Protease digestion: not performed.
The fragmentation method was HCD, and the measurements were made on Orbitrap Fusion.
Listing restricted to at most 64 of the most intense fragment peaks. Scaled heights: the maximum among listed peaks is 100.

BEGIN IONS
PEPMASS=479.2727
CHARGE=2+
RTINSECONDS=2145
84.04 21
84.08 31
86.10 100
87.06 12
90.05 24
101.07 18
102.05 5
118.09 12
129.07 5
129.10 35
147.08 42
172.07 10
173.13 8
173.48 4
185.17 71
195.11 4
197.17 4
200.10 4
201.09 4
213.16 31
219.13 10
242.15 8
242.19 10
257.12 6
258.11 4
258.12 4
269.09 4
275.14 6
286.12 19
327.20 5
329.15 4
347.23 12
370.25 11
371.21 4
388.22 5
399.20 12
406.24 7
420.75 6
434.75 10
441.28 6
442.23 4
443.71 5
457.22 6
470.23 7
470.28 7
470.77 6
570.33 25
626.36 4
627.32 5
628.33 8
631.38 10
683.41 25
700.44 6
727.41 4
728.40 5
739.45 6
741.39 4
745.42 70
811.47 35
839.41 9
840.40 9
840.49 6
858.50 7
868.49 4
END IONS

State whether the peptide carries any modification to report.
No, nothing to report.

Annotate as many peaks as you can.
- y1 +A, 90.05
- y2 +G, 147.08
- y3 +Q, 275.14
- y4 +L, 388.22
- b2 +KL, 242.19
- b3 +Q, 370.25
- b4 +A, 441.28
- b5 +E, 570.33
- b6 +L, 683.41
- b7 +Q, 811.47
- b7^2, 406.24
- b8 +G, 868.49
- b8^2, 434.75
- y2-18, 129.07
- y3-18, 257.12
- y3-17, 258.11
- internal QAE, 329.15
- internal LQAE, 442.23
- immonium E-18, 84.04
- immonium K-17, 84.08
- immonium L/I, 86.10
- immonium Q, 101.07
- immonium E, 102.05

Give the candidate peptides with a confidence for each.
{"KLQAELQGA": "firm"}
Apparently also in the isolation window: VINGNIKTV [z=2] - y1 118.09, b2 213.16, y2 219.13, b3 327.20, y3 347.23, y6 631.38, b7 739.45, y7 745.42, b8 840.49, y8 858.50